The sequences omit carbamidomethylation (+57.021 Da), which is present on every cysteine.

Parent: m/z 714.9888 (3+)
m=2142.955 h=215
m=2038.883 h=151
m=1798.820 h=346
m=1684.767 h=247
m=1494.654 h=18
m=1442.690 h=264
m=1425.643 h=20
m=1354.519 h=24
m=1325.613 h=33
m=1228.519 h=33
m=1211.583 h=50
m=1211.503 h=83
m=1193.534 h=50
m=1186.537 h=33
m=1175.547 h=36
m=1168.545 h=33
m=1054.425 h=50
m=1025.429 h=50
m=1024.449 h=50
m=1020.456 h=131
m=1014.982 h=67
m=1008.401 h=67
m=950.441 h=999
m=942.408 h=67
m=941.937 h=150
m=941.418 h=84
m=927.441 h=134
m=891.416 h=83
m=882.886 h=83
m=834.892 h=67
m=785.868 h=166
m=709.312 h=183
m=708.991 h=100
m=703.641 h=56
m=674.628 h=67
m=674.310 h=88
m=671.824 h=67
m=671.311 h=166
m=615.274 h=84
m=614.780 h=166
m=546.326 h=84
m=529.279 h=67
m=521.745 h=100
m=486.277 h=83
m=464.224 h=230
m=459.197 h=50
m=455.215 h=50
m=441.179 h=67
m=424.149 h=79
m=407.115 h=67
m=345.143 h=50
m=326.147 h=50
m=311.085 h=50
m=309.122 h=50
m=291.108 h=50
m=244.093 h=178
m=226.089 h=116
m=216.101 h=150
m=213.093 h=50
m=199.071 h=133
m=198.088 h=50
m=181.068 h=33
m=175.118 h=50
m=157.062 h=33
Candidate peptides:
* NETNNQTIWDEHDNRTR: 0.99
PTMs: none
Calculated mass: 2141.9475 Da
Explained intensity: 66%
Bonds covered: 10 of 16
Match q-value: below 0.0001
Measured neutral mass: 2141.945 Da
Order taken from the database: N1-E2, E11-T16
Identified fragments:
- y1, 175.118
- a2, 216.101
- b2, 244.093
- b3, 345.143
- b4-H2O, 441.179
- y7-H2O^2, 455.215
- y7^2, 464.224
- y8^2, 521.745
- y4-NH3, 529.279
- y9^2, 614.780
- y10^2, 671.311
- parent-H2O^3, 708.991
- parent-NH3^3, 709.312
- y12^2, 785.868
- y14-NH3^2, 891.416
- y7, 927.441
- y15-H2O^2, 941.418
- y15-NH3^2, 941.937
- y15^2, 950.441
- y8-H2O, 1024.449
- y8-NH3, 1025.429
- y9-NH3, 1211.503
- y11-NH3, 1425.643
- y11, 1442.690
- y13, 1684.767
- y14, 1798.820
- parent, 2142.955

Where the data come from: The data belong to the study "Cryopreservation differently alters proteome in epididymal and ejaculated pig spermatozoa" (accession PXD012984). The sample comes from Sus scrofa domesticus. The study compares the proteome of fresh and frozen-thawed boar spermatozoa taken from the cauda epididymis and from the ejaculate of the same boars, which differ in how well they survive freezing. Four sperm sources (fresh and frozen-thawed, epididymal and ejaculated) were quantified by SWATH with three technical replicates each. Sample conditions: material: spermatozoa. Digestion protease: trypsin. The instrument was TripleTOF 5600.